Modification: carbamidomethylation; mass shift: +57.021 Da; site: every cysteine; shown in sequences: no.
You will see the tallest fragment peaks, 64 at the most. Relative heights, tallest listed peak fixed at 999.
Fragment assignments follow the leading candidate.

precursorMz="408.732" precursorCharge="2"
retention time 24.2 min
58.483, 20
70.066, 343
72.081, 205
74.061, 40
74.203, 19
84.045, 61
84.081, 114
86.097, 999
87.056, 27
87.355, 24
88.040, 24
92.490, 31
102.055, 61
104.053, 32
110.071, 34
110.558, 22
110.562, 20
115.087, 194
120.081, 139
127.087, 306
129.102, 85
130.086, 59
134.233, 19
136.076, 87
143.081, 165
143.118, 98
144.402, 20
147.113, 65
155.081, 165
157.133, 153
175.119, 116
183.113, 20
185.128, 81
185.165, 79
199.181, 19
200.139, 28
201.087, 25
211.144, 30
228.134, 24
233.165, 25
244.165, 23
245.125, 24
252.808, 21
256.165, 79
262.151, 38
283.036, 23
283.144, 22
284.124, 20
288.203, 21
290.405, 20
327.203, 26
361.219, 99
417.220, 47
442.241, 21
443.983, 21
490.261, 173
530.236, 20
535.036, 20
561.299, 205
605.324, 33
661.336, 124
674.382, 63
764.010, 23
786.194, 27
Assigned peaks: 175.119 [y1], 262.151 [y2], 361.219 [y3], 490.261 [y4], 561.299 [y5], 674.382 [y6], 143.081 [b2], 256.165 [b3], 327.203 [b4], 245.125 [y2-NH3], 115.087 [a2], 157.133 [int AL-CO], 185.128 [int AL], 201.087 [int AE], 72.081 [immonium V], 84.045 [immonium E-H2O], 86.097 [immonium L/I], 102.055 [immonium E]
Ranking:
1. AALAEVSR	confident, 99%
Mods: none | Matched intensity: 52% | Bonds covered: 6 of 7 | Protein's organism: Sparus aurata | Neutral mass: 815.449 Da | Stretches of unproven order: none

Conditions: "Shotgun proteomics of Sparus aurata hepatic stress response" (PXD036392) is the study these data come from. In terms of species, the sample is from Sparus aurata. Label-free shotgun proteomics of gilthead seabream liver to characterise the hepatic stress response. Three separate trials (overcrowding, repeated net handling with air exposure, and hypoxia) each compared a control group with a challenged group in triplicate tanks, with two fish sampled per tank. The sample was digested using trypsin. The mass spectrometer was Q Exactive.